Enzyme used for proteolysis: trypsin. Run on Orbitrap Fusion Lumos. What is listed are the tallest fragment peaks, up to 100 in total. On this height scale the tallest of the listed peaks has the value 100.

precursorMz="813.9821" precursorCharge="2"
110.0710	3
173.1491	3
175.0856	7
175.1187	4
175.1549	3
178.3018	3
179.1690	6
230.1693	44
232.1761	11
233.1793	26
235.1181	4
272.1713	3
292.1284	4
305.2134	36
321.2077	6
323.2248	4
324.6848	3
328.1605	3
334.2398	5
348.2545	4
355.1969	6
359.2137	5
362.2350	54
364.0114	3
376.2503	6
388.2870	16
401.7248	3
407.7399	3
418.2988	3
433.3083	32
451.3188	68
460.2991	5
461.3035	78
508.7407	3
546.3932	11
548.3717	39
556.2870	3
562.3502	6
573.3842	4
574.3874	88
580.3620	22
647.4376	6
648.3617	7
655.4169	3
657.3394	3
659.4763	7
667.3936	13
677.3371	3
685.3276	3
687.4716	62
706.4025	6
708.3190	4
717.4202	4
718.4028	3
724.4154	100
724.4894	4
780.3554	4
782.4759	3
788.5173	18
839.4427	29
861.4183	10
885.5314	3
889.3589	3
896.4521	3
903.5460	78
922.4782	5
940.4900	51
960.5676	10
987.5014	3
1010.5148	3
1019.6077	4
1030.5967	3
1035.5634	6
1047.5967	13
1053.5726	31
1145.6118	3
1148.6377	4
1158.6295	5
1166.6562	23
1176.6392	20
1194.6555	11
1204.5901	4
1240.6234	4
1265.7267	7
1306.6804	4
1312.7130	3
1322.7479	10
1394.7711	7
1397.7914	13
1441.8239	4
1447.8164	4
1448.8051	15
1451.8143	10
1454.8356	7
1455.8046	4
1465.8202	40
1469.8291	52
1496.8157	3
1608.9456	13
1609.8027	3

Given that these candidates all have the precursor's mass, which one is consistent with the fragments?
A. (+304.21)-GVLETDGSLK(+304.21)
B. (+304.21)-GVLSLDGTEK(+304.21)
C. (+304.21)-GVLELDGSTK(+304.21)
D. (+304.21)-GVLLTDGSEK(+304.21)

D, that is, (+304.21)-GVLLTDGSEK(+304.21). How many b and y ions match? 8 for A, 10 for B, 8 for C and 18 for D.

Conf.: near certain
Ion assignments: tag ion 305.2134; a1 334.2398; b1 362.2350; a2 433.3083; y1 451.3188; b2 461.3035; a3 546.3932; y2-H2O 562.3502; b3 574.3874; y2 580.3620; a4 659.4763; y3 667.3936; b4 687.4716; y4-H2O 706.4025; y4 724.4154; b5 788.5173; y5 839.4427; b6-H2O 885.5314; b6 903.5460; y6-H2O 922.4782; y6 940.4900; b7 960.5676; a8 1019.6077; y7-H2O 1035.5634; b8 1047.5967; y7 1053.5726; y8-H2O 1148.6377; b9-H2O 1158.6295; y8 1166.6562; b9 1176.6392; y9 1265.7267